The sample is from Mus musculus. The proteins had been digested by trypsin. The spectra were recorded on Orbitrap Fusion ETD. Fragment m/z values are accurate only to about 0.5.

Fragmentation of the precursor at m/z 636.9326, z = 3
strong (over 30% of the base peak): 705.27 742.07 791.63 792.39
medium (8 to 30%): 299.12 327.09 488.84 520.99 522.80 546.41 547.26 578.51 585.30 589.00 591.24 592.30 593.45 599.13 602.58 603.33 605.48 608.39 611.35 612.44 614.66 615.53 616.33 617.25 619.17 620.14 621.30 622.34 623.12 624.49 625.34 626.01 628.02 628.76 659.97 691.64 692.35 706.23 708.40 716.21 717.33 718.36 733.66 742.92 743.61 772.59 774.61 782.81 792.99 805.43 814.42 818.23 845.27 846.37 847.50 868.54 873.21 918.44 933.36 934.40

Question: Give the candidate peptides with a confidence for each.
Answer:
1) SHESFQEMDLNDDWR 0.99

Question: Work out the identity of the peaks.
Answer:
y4: 591.24
y5: 705.27
y7: 933.36
b6: 716.21
b7: 845.27
b8++: 488.84
b9++: 546.41
b11++: 659.97
b12++: 717.33
y5 isotope: 706.23
b7 isotope: 846.37
y7 isotope: 934.40

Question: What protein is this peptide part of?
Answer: Peptidyl-prolyl cis-trans isomerase FKBP14 (Fkbp14, P59024), residues 140 to 154.